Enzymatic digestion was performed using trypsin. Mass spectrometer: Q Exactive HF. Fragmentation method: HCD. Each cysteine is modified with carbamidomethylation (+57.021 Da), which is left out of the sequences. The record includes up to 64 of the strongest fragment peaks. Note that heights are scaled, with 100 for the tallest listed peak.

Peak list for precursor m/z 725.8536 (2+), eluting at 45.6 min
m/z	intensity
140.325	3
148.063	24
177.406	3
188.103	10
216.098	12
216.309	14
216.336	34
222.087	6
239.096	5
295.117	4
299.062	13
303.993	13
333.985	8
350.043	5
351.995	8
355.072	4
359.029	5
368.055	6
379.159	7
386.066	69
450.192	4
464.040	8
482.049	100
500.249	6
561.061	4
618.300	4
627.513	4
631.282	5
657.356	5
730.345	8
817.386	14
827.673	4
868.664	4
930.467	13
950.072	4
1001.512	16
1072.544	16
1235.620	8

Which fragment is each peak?
1001.512 y(9)+ | 1072.544 y(10)+ | 817.386 y(7)+ | 930.467 y(8)+ | 216.098 b(2)+ | 188.103 a(2)+ | 730.345 y(6)+ | 1235.620 y(11)+ | 379.159 b(3)+ | 500.249 y(4)+ | 631.282 y(5)+ | 450.192 b(4)+ | 618.300 y(11)++

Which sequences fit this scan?
NTYAALSVMHSEK
Est. probability: 99%